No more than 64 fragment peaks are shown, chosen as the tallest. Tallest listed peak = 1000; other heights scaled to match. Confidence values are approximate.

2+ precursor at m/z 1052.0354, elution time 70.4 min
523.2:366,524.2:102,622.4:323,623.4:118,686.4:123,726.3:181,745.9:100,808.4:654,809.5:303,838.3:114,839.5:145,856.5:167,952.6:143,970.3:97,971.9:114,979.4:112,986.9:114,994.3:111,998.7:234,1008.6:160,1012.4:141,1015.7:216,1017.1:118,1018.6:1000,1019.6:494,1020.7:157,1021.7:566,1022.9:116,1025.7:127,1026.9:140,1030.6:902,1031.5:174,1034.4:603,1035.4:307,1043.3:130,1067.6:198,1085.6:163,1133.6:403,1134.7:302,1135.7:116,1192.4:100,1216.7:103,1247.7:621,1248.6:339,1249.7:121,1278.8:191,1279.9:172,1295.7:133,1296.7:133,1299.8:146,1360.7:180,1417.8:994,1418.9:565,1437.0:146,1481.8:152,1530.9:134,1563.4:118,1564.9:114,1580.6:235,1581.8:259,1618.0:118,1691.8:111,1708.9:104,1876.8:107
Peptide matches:
1) QVEESLGLNDPIWVQYGR, 0.90
PTMs: none
Molecular formula: C94H143N25O30
Order not fixed by the main ion series: Q1-S5, P11-I12, Y16-R18
Fragment annotation: 523.2 = y4; 622.4 = y5; 808.4 = y6; 1018.6 = y8; 1133.6 = y9; 1247.7 = y10; 1360.7 = y11; 1417.8 = y12; 1530.9 = y13; 686.4 = b6; 856.5 = b8; 1085.6 = b10; 1295.7 = b12; 1481.8 = b13; 1708.9 = b15; 726.3 = b7-NH3; 839.5 = b8-NH3; 952.6 = b9-H2O; 1067.6 = b10-H2O; 1278.8 = b12-NH3; 1691.8 = b15-NH3; 1043.3 = p-H2O^2; 524.2 = y4 M+1; 623.4 = y5 M+1; 809.5 = y6 M+1; 1019.6 = y8 M+1; 1134.7 = y9 M+1; 1248.6 = y10 M+1; 1279.9 = b12-NH3 M+1; 1296.7 = b12 M+1; 1418.9 = y12 M+1

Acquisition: Sample source (organism): Haloferax volcanii. Experimental condition: strain: H66; genotype: wild type; material: cells; extract: cytosolic fraction; medium: Hv-Ca medium with uracil; time: exponential phase (OD650 0.6-0.74). The peptides result from digestion with trypsin. Run on LTQ Orbitrap Velos, fragmented with CID. Expect fragment mass errors of up to 0.5 m/z.